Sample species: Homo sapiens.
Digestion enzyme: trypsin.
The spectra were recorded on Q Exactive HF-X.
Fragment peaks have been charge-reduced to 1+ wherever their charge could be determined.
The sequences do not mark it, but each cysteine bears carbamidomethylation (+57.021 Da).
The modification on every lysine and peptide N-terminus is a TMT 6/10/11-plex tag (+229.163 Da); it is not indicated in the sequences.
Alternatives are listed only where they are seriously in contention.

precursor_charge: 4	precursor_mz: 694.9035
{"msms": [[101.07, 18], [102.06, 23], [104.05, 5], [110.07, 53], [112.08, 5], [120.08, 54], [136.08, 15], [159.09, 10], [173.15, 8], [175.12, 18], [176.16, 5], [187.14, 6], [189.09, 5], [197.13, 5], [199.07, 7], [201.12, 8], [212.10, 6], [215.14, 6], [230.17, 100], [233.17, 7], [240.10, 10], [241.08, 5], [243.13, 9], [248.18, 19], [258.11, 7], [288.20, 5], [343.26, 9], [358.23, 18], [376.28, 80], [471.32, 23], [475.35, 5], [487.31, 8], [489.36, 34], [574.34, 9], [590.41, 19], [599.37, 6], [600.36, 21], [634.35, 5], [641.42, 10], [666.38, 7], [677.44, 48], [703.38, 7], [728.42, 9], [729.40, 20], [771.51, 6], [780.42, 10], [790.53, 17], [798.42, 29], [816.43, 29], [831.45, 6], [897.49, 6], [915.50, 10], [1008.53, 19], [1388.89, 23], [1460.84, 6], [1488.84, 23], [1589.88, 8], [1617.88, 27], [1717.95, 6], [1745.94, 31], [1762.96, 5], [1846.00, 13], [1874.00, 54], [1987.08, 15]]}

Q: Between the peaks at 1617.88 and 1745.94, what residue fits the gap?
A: The spacing of 128.06 matches glutamine (Q), whose residue mass is 128.06.

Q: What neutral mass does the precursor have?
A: It is 2775.585 Da, since (m/z − 1.00728) × 4 gives that value.

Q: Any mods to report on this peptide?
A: No.

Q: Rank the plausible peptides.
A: QLEESVSEKEQQLLSTLK
Probability correct: 99%
Runners-up: none

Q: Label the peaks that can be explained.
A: intact tag (230.17) | y1 (376.28) | b12 (1874.00) | y4 (677.44) | y2 (489.36) | b11 (1745.94) | b5 (816.43) | b5-H2O (798.42) | b10 (1617.88) | b2 (471.32) | b9 (1488.84) | imm. E (102.06) | b3 (600.36) | b4 (729.40) | y3 (590.41) | b1 (358.23) | imm. Q (101.07) | y5 (790.53) | b13 (1987.08) | a12 (1846.00) | b6 (915.50) | int EQ-H2O (240.10) | int SEK (574.34) | int LE (243.13) | int LS (201.12) | a10 (1589.88) | int EK (487.31) | int SEKE (703.38) | int EQ (258.11) | a9 (1460.84) | int TL-CO (187.14) | a11 (1717.95) | b6-H2O (897.49) | int TL (215.14) | int TL-H2O (197.13) | int ST (189.09)

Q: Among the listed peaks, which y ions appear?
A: y1, y2, y3, y4 and y5.

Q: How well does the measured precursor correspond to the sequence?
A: The error is +0.4 ppm relative to the theoretical m/z of 694.9032.